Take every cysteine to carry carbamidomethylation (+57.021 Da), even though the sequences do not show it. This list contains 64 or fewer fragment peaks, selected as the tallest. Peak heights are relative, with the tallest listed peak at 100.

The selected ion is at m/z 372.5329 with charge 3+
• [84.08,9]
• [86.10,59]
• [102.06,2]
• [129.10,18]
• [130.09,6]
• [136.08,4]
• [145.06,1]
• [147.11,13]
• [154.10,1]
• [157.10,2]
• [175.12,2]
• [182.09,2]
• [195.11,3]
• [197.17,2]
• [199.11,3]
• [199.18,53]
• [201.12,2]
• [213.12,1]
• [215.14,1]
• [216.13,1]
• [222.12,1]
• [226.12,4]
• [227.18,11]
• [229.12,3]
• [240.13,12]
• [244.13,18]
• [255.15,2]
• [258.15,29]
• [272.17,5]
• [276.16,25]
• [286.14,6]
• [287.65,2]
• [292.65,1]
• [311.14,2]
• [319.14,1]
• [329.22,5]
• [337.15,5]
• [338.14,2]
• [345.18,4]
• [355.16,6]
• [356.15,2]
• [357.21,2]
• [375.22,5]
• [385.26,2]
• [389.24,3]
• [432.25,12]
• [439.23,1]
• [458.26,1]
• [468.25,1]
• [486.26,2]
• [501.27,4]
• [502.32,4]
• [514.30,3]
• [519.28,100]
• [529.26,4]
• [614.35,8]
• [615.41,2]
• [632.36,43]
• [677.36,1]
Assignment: [Acetyl]-NIVDLKN[Deamidated]EK
Est. probability: 90%
Formula: C48H82N12O18
Monoisotopic mass: 1114.5870 Da
Precursor error: -9.1 ppm
Intensity explained: 65%
Bond coverage: 4 of 8
Observed mass: 1114.577 Da
Order not fixed by the main ion series: N1-D4, K6-N7
Fragment ions:
• [84.08,9] [K-NH3 immonium]
• [86.10,59] [L/I immonium]
• [102.06,2] [E immonium]
• [129.10,18] [y_1-H2O]
• [130.09,6] [y_1-NH3]
• [136.08,4] [n/a]
• [145.06,1] [n/a]
• [147.11,13] [y_1]
• [154.10,1] [n/a]
• [157.10,2] [n/a]
• [175.12,2] [n/a]
• [182.09,2] [n/a]
• [195.11,3] [n/a]
• [197.17,2] [n/a]
• [199.11,3] [n/a]
• [199.18,53] [n/a]
• [201.12,2] [int(DL-CO)]
• [213.12,1] [n/a]
• [215.14,1] [n/a]
• [216.13,1] [int(KN[Deamidated]-CO)]
• [222.12,1] [n/a]
• [226.12,4] [n/a]
• [227.18,11] [n/a]
• [229.12,3] [int(DL)]
• [240.13,12] [n/a]
• [244.13,18] [int(KN[Deamidated])]
• [255.15,2] [n/a]
• [258.15,29] [y_2-H2O]
• [272.17,5] [n/a]
• [276.16,25] [y_2]
• [286.14,6] [n/a]
• [287.65,2] [n/a]
• [292.65,1] [n/a]
• [311.14,2] [n/a]
• [319.14,1] [n/a]
• [329.22,5] [n/a]
• [337.15,5] [n/a]
• [338.14,2] [n/a]
• [345.18,4] [n/a]
• [355.16,6] [n/a]
• [356.15,2] [n/a]
• [357.21,2] [int(DLK)]
• [375.22,5] [n/a]
• [385.26,2] [n/a]
• [389.24,3] [n/a]
• [432.25,12] [n/a]
• [439.23,1] [n/a]
• [458.26,1] [n/a]
• [468.25,1] [n/a]
• [486.26,2] [int(LKN[Deamidated]E)]
• [501.27,4] [y_4-H2O]
• [502.32,4] [n/a]
• [514.30,3] [n/a]
• [519.28,100] [y_4]
• [529.26,4] [n/a]
• [614.35,8] [y_5-H2O]
• [615.41,2] [n/a]
• [632.36,43] [y_5]
• [677.36,1] [n/a]

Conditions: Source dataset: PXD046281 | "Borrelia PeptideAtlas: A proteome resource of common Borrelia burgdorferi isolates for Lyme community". The sample material stems from Borreliella burgdorferi. The sample: run type: fraction series; strain: B31-5A4; extract: total proteome, high pH reversed-phase fractionation; fraction: fraction 9.